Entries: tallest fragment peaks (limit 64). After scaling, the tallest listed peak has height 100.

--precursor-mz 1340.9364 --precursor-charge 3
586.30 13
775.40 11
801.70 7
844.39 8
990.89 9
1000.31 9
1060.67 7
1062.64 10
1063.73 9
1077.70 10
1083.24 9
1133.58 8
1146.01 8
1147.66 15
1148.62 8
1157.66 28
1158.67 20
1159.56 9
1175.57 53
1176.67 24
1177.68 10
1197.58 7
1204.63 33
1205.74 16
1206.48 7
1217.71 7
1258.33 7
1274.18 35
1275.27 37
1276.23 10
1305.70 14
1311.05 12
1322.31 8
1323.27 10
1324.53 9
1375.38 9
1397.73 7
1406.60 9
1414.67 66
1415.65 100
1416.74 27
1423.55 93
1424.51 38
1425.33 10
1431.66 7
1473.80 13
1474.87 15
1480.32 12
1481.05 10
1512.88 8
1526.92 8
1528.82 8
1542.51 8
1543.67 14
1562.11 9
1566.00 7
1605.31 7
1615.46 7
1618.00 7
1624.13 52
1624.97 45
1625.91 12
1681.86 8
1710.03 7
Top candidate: SLLESEDC(+57.02)KLPSN(+0.98)PC(+57.02)ATTNAC(+57.02)EKPIGSC(+57.02)VTNPC(+57.02)GPR
Est. probability: 35%
Other possibilities: SLLESEDC(+57.02)KLPSNPC(+57.02)ATTN(+0.98)AC(+57.02)EKPIGSC(+57.02)VTNPC(+57.02)GPR, probability 30%; SLLESEDC(+57.02)KLPSNPC(+57.02)ATTNAC(+57.02)EKPIGSC(+57.02)VTN(+0.98)PC(+57.02)GPR, probability 5%; other, probability 30%
These differ only in where the modification sits.
Neutral mass: 4019.787 Da
Peak identities (best match):
* 586.30 = y5+
* 1060.67 = y9+
* 1147.66 = y10+
* 1204.63 = y11+
* 1414.67 = y13+
* 1274.18 = y23++
* 1375.38 = y25++
* 1423.55 = y26++
* 1480.32 = y27++
* 1624.13 = y29++
* 1083.24 = y29+++
* 1681.86 = y30++
* 1062.64 = b9+
* 1474.87 = b13+
* 1481.05 = b27++
* 1397.73 = y13-NH3+
* 1615.46 = y29-H2O++
* 1157.66 = b10-H2O+
* 1146.01 = y21++ or b31+++
* 1175.57 = b10+ or b21++
* 1148.62 = y10+ isotope
* 1158.67 = b10-H2O+ isotope
* 1205.74 = y11+ isotope

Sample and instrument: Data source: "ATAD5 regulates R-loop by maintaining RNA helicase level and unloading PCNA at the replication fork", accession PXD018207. The sample was obtained from Homo sapiens. Sample conditions: strain: HEK293T; material: nuclear extract; extract: Strep-Tactin pull-down. Proteins were digested with trypsin. Run on Orbitrap Fusion Lumos, fragmented with CID. The fragment scans are low resolution (about ±0.5 m/z).